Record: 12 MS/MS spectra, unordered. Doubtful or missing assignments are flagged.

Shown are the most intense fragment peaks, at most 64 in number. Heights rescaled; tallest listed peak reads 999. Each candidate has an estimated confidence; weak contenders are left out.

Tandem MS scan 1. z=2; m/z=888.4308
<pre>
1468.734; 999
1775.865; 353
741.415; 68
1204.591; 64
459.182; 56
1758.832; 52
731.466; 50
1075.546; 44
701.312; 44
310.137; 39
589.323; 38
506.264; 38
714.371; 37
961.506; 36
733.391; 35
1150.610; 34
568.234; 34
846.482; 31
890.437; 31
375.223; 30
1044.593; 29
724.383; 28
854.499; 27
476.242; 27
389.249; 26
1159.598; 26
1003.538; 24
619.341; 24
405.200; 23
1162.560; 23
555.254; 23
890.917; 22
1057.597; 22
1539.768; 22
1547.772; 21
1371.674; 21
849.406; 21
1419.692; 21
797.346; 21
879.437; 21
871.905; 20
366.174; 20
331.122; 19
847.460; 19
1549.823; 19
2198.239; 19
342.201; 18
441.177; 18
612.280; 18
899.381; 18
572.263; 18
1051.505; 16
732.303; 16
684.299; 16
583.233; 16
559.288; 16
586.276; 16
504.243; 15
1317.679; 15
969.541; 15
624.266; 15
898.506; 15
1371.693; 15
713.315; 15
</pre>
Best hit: SN(+0.98)QQLENDLNLMDIK 65% or SNQ(+0.98)QLENDLNLMDIK 25%
Same sequence; the site is what is uncertain.
From protein: Ras GTPase-activating-like protein IQGAP1 (IQGAP1, P46940)
Fragment matches under the best match:
mz,ion
375.223,y3
506.264,y4
619.341,y5
733.391,y6
846.482,y7
961.506,y8
1075.546,y9
1204.591,y10
1317.679,y11
331.122,b3
459.182,b4
572.263,b5
701.312,b6
714.371,y12-H2O²⁺
441.177,b4-H2O
797.346,b7-H2O
879.437,parent-H2O²⁺

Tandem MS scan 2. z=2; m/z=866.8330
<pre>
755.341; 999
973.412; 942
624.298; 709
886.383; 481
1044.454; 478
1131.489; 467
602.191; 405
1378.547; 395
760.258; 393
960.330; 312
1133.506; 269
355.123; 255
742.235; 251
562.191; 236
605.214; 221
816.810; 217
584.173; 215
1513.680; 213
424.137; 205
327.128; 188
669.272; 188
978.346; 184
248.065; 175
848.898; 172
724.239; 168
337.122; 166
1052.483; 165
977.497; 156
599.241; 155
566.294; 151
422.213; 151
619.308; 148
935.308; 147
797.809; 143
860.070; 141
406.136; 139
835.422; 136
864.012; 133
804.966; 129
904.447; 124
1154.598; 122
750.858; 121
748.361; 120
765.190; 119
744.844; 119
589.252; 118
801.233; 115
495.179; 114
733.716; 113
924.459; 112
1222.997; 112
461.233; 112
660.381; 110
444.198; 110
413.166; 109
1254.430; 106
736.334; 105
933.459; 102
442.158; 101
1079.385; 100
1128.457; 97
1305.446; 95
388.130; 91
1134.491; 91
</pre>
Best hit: AD(-18.01)GESC(+57.02)SASMMYQEGK 65% or ADGE(-18.01)SC(+57.02)SASMMYQEGK 25%
Same sequence; the site is what is uncertain.
From protein: Antithrombin-III (SERPINC1, P01008)
Fragment matches under the best match:
mz,ion
461.233,y4
624.298,y5
755.341,y6
886.383,y7
973.412,y8
1044.454,y9
1131.489,y10
1378.547,y12
355.123,b4
442.158,b5
602.191,b6
760.258,b8
978.346,b10
584.173,b6-H2O
960.330,b10-H2O
1254.430,b12-H2O
327.128,a4

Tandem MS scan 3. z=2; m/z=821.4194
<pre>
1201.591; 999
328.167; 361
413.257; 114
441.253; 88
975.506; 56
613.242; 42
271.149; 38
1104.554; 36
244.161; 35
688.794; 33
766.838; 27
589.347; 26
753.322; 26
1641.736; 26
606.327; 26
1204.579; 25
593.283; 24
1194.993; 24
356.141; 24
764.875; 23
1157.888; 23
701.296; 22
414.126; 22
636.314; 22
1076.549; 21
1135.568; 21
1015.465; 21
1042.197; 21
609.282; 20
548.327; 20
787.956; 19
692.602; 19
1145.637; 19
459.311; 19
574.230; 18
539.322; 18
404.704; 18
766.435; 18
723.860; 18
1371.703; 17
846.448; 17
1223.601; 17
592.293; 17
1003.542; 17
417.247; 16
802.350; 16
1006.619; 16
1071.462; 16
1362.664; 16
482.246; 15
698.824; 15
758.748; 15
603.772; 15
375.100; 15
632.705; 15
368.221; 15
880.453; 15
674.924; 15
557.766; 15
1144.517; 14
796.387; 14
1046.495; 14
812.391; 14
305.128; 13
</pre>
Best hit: (+26.02)-IMGIPEEEQMGLLR 85%
Calculated mass: 1640.8266 Da
From protein: Myosin-9 (MYH9, P35579)
Fragment matches:
mz,ion
589.347,y5
846.448,y7
975.506,y8
1104.554,y9
1201.591,y10
1371.703,y12
271.149,b2
328.167,b3
441.253,b4
796.387,b7
592.293,y10-H2O²⁺
413.257,a4
613.242,internal-PEEEQ

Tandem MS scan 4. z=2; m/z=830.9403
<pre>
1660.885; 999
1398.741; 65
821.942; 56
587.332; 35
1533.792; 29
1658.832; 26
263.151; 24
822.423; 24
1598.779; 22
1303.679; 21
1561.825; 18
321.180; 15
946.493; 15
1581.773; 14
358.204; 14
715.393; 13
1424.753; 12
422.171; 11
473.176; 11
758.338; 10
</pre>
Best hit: (+26.02)-VHGPGIQSGTTNKPNK 30%
Fragment matches:
mz,ion
358.204,y3
946.493,y9
1398.741,y14
263.151,b2
587.332,b6
715.393,b7
1303.679,b13
821.942,parent-H2O²⁺
822.423,parent-NH3²⁺
1660.885,parent

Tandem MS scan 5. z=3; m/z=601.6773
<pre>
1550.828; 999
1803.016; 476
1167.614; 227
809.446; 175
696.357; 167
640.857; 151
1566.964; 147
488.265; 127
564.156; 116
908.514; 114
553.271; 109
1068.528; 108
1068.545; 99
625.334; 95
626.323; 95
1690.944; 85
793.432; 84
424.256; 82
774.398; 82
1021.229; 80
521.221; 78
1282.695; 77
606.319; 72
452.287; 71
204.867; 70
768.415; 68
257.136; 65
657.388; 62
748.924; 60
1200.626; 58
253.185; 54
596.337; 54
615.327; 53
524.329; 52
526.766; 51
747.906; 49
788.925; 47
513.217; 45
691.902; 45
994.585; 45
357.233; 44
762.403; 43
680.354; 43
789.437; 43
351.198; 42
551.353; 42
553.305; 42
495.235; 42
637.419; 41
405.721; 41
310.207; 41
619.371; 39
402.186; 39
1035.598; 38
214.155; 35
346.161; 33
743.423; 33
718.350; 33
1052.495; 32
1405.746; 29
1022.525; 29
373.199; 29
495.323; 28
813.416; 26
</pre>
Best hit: (+26.02)-LLGNVLVC(+57.02)VLAHHFGK 80%
Fragment matches:
mz,ion
351.198,y3
488.265,y4
696.357,y6
809.446,y7
908.514,y8
1068.545,y9
1167.614,y10
640.857,y11²⁺
1550.828,y14
310.207,b3
424.256,b4
994.585,b9
619.371,b6-NH3
1803.016,parent
346.161,internal-AHH

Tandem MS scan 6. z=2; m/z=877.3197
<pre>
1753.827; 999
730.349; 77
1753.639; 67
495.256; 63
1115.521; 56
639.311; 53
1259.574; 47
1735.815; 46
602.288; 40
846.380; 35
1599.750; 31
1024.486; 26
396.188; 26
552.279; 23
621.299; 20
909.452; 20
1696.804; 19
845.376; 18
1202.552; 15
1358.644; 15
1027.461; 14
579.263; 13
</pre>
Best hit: C(+119.00)SC(+57.02)EQGYEVTSDEK 35%
Fragment matches:
mz,ion
579.263,y5
1027.461,y9
1753.639,parent

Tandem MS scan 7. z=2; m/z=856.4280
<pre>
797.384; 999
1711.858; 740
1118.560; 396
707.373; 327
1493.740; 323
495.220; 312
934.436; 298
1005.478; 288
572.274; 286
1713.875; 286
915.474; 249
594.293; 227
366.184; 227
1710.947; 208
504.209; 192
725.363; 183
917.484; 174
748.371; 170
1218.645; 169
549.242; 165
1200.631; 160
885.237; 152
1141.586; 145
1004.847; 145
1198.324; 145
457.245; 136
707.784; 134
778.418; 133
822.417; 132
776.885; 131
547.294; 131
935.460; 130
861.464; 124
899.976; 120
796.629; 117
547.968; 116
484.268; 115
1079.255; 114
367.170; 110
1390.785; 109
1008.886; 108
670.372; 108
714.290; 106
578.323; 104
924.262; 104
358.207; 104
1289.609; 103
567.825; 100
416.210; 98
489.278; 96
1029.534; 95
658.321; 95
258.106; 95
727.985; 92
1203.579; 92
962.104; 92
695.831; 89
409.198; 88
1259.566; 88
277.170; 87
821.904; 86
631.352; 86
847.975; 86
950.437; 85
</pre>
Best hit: AFFEVLAHPQN(+0.98)YFK 95% or AFFEVLAHPQ(+0.98)NYFK 5%
Same sequence; the site is what is uncertain.
Calculated mass: 1710.8406 Da
From protein: Signal peptide, CUB and EGF-like domain-containing protein 3 (SCUBE3, Q8IX30)
Fragment matches under the best match:
mz,ion
457.245,y3
572.274,y4
797.384,y6
934.436,y7
1005.478,y8
1118.560,y9
1493.740,y12
366.184,b3
495.220,b4
594.293,b5
707.373,b6
778.418,b7
915.474,b8
1711.858,parent
504.209,internal-PQN(+0.98)Y

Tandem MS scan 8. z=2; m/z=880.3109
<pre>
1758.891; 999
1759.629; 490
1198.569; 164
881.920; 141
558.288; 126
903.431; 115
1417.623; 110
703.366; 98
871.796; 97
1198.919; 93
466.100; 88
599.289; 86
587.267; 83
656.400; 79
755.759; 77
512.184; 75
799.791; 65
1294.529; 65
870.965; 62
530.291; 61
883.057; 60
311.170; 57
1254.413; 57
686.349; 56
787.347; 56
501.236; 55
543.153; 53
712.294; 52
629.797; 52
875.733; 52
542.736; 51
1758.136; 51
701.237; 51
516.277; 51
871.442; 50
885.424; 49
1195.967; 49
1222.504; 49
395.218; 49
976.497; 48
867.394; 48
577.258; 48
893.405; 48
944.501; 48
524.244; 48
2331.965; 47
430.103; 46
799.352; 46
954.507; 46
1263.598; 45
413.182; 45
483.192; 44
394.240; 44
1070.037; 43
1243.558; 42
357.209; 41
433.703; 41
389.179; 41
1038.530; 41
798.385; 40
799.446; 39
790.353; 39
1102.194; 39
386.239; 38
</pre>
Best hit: no confident match

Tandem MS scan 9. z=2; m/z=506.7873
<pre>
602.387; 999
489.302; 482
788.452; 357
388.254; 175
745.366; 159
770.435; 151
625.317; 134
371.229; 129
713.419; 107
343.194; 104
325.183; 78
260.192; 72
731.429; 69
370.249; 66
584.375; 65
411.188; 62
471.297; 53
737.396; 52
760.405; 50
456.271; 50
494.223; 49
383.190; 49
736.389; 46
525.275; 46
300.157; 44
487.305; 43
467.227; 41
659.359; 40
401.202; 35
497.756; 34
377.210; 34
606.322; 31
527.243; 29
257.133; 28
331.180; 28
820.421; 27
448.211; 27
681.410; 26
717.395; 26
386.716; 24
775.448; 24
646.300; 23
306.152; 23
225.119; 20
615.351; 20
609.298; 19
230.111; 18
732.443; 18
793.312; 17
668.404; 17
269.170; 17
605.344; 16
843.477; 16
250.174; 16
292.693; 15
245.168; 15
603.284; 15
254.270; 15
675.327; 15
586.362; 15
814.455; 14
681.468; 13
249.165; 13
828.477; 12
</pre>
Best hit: E(-18.01)IGELTQLK 85%
Calculated mass: 1011.5601 Da
From protein: Ras suppressor protein 1 (RSU1, Q15404)
Fragment matches:
mz,ion
388.254,y3
489.302,y4
602.387,y5
731.429,y6
788.452,y7
411.188,b4
625.317,b6
371.229,y3-NH3
471.297,y4-H2O
584.375,y5-H2O
292.693,y5-H2O²⁺
713.419,y6-H2O
770.435,y7-H2O
383.190,a4
230.111,internal-TQ
300.157,internal-IGE
343.194,internal-LTQ
401.202,internal-GELT

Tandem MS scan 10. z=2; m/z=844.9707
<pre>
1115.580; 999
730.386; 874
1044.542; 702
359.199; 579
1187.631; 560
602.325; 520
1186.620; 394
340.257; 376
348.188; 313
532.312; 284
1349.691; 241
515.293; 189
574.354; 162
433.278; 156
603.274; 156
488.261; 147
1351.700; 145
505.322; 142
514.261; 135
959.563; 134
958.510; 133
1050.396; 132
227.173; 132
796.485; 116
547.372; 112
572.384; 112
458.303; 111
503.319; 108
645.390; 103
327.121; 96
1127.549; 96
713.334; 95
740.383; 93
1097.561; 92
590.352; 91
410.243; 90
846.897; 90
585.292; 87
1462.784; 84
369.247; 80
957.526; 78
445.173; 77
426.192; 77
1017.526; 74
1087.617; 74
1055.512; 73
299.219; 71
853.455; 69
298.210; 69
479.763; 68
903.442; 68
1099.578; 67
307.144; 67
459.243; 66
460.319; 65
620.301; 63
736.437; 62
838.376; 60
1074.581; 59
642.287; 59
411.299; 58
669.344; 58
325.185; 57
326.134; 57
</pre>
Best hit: not identified

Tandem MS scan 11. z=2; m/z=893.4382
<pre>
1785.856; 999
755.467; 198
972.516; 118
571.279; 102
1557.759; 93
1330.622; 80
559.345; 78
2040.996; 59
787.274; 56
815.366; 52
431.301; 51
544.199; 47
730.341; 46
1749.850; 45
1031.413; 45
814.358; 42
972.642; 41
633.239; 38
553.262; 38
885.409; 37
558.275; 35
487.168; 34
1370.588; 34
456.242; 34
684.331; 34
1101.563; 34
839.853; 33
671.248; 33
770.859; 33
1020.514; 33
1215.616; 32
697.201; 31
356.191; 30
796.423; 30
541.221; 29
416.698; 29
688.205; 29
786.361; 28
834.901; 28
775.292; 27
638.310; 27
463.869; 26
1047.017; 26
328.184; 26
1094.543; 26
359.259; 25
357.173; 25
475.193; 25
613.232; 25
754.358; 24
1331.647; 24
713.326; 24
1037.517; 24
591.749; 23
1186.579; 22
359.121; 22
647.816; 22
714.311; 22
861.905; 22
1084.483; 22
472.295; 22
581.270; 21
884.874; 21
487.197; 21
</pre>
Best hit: VQ(+0.98)VQDNEGC(+57.02)PVEALVK 95%
Calculated mass: 1784.8615 Da
From protein: Filamin-A (FLNA, P21333)
Fragment matches:
mz,ion
359.259,y3
559.345,y5
755.467,y7
972.516,y9
1101.563,y10
1215.616,y11
1330.622,y12
1557.759,y14
328.184,b3
456.242,b4
571.279,b5
814.358,b7
1031.413,b9
770.859,y14-NH3²⁺
834.901,y15-H2O²⁺
553.262,b5-H2O
786.361,a7
359.121,internal-DNE

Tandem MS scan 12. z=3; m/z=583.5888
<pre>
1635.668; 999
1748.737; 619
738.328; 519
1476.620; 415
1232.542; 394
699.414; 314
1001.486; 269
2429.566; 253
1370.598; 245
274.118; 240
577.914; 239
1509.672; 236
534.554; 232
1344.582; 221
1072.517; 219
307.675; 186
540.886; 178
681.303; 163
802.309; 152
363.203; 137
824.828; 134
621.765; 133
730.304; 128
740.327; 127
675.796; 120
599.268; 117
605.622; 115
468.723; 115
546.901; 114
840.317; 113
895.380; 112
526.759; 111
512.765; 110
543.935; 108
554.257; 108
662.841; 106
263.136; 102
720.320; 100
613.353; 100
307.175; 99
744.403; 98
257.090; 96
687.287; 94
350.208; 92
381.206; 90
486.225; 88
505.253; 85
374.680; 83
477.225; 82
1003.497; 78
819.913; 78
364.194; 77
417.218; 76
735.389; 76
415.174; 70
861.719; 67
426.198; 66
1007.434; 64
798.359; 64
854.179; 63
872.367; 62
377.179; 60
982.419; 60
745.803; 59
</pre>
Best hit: LC(+57.02)NEC(+57.02)AD(-18.01)GSFHLSTR 60% or LC(+57.02)NEC(+57.02)ADGS(-18.01)FHLSTR 25%
Same sequence; the site is what is uncertain.
From protein: Basement membrane-specific heparan sulfate proteoglycan core protein (HSPG2, P98160)
Fragment matches under the best match:
mz,ion
363.203,y3
613.353,y5
307.175,y5²⁺
1001.486,y9
1072.517,y10
1232.542,y11
681.303,y12²⁺
738.328,y13²⁺
1635.668,y14
274.118,b2
1344.582,y12-NH3
577.914,parent-NH3³⁺

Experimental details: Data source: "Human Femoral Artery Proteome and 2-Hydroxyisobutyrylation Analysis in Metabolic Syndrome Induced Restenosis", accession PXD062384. Sample source (organism): Homo sapiens. The protease here was trypsin. Measured on timsTOF Pro. Multiply charged fragments may be listed at their singly charged m/z, since the data were charge-deconvoluted.